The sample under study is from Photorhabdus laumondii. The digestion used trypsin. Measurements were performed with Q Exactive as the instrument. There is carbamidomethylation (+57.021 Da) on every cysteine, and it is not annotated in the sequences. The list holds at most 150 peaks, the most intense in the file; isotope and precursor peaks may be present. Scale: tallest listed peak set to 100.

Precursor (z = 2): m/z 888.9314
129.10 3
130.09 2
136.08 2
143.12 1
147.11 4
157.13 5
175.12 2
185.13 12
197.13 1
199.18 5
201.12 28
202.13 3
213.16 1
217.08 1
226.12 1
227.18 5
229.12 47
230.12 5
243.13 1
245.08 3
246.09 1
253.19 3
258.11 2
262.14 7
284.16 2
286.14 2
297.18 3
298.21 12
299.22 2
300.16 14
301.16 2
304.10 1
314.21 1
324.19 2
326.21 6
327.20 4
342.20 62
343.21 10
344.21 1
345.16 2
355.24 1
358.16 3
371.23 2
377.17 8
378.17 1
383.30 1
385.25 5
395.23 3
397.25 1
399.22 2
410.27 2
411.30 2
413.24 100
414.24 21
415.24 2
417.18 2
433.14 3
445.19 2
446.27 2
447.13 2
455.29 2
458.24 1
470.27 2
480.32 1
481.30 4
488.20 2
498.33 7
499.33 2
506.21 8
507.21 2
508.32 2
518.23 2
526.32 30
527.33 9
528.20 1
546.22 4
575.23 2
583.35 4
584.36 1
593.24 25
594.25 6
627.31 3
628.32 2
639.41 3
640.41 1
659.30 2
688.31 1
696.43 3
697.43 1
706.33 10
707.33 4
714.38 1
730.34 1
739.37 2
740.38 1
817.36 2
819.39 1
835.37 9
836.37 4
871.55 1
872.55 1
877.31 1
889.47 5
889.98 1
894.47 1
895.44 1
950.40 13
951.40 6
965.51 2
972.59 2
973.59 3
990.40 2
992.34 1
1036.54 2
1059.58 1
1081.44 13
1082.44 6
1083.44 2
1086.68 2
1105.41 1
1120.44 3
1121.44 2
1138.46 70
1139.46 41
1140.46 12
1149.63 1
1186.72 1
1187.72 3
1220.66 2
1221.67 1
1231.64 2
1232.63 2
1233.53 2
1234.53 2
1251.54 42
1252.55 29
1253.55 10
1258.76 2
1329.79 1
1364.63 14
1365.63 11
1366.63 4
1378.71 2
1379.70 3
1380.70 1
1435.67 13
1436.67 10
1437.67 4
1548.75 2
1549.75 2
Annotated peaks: 129.10: y1-H2O, 130.09: y1-NH3, 147.11: y1, 157.13: int(IA-CO), 185.13: int(IA), 199.18: int(II-CO), 201.12: a2, 202.13: a2 isotope, 217.08: int(SE), 227.18: int(II), 229.12: b2, 230.12: b2 isotope, 243.13: int(EL), 245.08: int(DE), 262.14: y2, 298.21: int(IIA), 299.22: int(IIA) isotope, 304.10: int(GMD), 314.21: a3, 324.19: b3-H2O, 342.20: b3, 343.21: b3 isotope, 344.21: b3 2nd isotope, 355.24: int(AILG), 358.16: int(DEL), 377.17: y3, 378.17: y3 isotope, 385.25: a4, 395.23: b4-H2O, 411.30: int(IIAI), 413.24: b4, 414.24: b4 isotope, 415.24: int(ILGM), 417.18: int(LGMD), 433.14: int(GMDE), 445.19: int(DELS), 447.13: int(SEDD), 488.20: y4-H2O, 498.33: a5, 499.33: a5 isotope, 506.21: y4, 507.21: y4 isotope, 508.32: b5-H2O, 526.32: b5, 527.33: b5 isotope, 575.23: y5-H2O, 593.24: y5, 594.25: y5 isotope, 639.41: b6, 640.41: b6 isotope, 688.31: y6-H2O, 696.43: b7, 697.43: b7 isotope, 706.33: y6, 707.33: y6 isotope, 817.36: y7-H2O, 835.37: y7, 836.37: y7 isotope, 950.40: y8, 951.40: y8 isotope, 1081.44: y9, 1082.44: y9 isotope, 1083.44: y9 2nd isotope, 1120.44: y10-H2O, 1121.44: y10-H2O isotope, 1138.46: y10, 1139.46: y10 isotope, 1140.46: y10 2nd isotope, 1233.53: y11-H2O, 1234.53: y11-H2O isotope, 1251.54: y11, 1252.55: y11 isotope, 1253.55: y11 2nd isotope, 1364.63: y12, 1365.63: y12 isotope, 1366.63: y12 2nd isotope, 1435.67: y13, 1436.67: y13 isotope, 1437.67: y13 2nd isotope, 1548.75: y14, 1549.75: y14 isotope
Proposed sequence: DIIAILGMDELSEDDK (99%)
Modifications: none
Share of listed intensity explained: 85%
Bond coverage: 14 of 15
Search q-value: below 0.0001
Species: Photorhabdus laumondii
Stretches of unproven order: D1-I2